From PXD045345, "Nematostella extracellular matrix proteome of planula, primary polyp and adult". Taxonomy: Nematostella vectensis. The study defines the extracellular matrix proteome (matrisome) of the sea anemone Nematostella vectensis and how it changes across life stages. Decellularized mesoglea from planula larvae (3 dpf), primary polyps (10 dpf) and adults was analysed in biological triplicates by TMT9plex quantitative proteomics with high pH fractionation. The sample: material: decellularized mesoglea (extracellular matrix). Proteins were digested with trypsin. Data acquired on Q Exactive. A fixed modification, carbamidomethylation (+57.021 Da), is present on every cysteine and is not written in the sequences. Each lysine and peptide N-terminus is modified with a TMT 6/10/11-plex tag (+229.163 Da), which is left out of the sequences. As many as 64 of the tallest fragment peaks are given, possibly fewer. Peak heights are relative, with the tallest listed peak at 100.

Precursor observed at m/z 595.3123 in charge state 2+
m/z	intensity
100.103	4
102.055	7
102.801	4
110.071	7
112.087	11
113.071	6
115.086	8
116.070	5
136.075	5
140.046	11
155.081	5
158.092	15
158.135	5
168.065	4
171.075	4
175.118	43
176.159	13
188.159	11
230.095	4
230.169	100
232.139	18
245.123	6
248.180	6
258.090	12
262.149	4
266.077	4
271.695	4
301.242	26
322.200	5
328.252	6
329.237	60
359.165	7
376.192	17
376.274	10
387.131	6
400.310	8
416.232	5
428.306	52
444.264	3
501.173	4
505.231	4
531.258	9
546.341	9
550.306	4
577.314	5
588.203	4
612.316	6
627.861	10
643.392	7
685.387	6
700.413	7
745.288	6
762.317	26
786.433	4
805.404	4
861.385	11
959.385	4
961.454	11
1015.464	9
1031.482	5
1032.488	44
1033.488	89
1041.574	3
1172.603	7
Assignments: {"175.12": "y1", "262.15": "y2", "376.19": "y3", "505.23": "y4", "762.32": "y6", "861.39": "y7", "329.24": "b1", "428.31": "b2", "685.39": "b4", "158.09": "y1-17", "245.12": "y2-17", "359.17": "y3-17", "745.29": "y6-17", "301.24": "a1", "400.31": "a2", "387.13": "int(PCE)", "501.17": "int(PCEN)", "588.20": "int(PCENS)", "102.06": "immonium E", "112.09": "immonium R-17", "230.17": "cleaved tag"}
Proposed peptide: VVPCENSR
Chance of being right: 99%
Molecular formula: C46[13C]4H85N14[15N]O16S
Calculated mass: 1188.6124 Da
Error: -2.0 ppm
Backbone bonds with an ion: 6 of 7
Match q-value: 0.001
Protein match: Uridine diphosphate glucose pyrophosphatase NUDT14 (NEMVEDRAFT_v1g170741, A7SHP4)
Location: 11-18
Organism: Nematostella vectensis
Order not fixed by the main ion series: P3-C4